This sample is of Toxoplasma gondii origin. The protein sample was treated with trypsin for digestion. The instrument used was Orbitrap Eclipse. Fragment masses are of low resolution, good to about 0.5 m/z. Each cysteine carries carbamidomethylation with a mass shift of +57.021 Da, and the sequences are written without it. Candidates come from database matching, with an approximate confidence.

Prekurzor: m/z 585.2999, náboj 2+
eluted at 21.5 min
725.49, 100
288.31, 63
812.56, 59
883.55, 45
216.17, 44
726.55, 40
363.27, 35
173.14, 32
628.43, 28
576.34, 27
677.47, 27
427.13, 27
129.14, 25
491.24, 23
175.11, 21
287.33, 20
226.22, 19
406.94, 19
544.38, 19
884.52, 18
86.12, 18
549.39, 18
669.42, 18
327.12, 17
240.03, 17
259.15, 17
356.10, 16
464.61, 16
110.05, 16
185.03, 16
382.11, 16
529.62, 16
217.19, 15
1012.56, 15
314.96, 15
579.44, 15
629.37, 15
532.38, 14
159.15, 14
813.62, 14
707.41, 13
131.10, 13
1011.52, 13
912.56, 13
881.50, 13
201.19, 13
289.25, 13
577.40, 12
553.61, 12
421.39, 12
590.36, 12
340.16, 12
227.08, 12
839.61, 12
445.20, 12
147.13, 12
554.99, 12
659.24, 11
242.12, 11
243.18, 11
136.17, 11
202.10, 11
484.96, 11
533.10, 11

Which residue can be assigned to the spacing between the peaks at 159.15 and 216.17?
The step is 57.02; glycine (G) has residue mass 57.02 and matches it.

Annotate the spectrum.
  86.12 imm L/I
  131.10 a2+
  159.15 b2+
  175.11 y1+
  216.17 b3+
  259.15 a4+
  287.33 b4+
  288.31 y2+
  314.96 y6++
  340.16 b5-H2O+
  363.27 y7++
  406.94 y8++
  445.20 b6+
  576.34 p-H2O++
  628.43 y6+
  629.37 y6+ 13C
  725.49 y7+
  726.55 y7+ 13C
  812.56 y8+
  813.62 y8+ 13C
  883.55 y9+
  884.52 y9+ 13C
  1011.52 y11+

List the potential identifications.
SAGAASPPGADLR
Estimated confidence: very high, 99%

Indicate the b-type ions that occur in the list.
b2, b3, b4 and b6.

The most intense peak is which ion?
The ion at m/z 725.49 is y7+, corresponding to the last 7 residues (PPGADLR), charge 1+.